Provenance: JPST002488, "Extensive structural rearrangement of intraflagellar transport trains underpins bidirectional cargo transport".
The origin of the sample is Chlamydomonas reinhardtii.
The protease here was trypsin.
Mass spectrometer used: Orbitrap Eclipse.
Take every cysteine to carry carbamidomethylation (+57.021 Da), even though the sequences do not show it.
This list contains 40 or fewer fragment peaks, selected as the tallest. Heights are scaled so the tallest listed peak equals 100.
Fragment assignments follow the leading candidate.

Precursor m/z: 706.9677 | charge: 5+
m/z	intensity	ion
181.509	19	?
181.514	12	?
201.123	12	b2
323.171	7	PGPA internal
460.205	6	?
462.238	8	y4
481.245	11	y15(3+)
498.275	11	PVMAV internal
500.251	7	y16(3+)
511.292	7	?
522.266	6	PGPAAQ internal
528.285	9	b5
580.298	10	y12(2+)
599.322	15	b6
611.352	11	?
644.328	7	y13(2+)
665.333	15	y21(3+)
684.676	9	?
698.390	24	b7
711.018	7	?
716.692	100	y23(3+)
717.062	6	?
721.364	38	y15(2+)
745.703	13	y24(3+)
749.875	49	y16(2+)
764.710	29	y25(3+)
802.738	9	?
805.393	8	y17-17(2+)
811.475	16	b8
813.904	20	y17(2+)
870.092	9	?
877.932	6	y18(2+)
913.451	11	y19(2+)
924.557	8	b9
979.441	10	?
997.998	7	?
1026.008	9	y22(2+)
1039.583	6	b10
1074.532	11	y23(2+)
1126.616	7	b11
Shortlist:
1. ISPVMAVLLDSLGSPGPAAQQGPGQGAGAVRGEPSMK: 99%
Modified residues: none
Chemical formula: C151H252N44O49S2
Precursor mass error: -0.0 ppm
Bonds covered: 21 of 36
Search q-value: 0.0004
Source protein: Uncharacterized protein (CHLRE_10g440550v5, A0A2K3DAH4)
Residues: 2550-2586
Observed mass: 3529.802 Da
Stretches of unproven order: I1-S2, P3-M5, P17-A18, P23-G24, G26-E33, P34-K37